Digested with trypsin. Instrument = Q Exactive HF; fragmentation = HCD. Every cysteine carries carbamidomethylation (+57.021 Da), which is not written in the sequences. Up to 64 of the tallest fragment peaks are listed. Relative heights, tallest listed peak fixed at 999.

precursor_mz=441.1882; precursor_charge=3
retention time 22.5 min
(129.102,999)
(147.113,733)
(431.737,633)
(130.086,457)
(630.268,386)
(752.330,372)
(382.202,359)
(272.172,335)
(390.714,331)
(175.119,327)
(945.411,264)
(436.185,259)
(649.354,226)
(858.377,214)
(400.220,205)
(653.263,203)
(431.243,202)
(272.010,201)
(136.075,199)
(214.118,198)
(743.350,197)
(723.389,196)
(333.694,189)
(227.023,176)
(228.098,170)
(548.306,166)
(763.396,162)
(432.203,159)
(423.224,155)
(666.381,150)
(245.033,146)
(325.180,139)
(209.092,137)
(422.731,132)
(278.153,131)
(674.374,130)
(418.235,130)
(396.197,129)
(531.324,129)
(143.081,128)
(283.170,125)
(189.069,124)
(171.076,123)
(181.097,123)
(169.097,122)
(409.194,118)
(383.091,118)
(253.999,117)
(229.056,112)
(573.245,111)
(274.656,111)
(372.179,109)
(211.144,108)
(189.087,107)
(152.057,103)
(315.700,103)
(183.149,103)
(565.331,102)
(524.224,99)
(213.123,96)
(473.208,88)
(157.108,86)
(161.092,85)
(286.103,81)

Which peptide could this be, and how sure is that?
1. MGSTSDLGHCEK, probability 99%

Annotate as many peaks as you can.
129.102,y1-H2O
130.086,y1-NH3
147.113,y1
189.069,b2
372.179,y6^2
436.185,y3
473.208,y8^2
573.245,y4
630.268,y5
743.350,y6
858.377,y7
945.411,y8

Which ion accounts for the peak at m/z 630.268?
The peak at m/z 630.268 is y5: the last 5 residues (GHCEK), charge 1+.

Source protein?
Bifunctional phosphoribosylaminoimidazole carboxylase/phosphoribosylaminoimidazole succinocarboxamide synthetase (PAICS, P22234), residues 272 to 283.

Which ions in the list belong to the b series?
b2.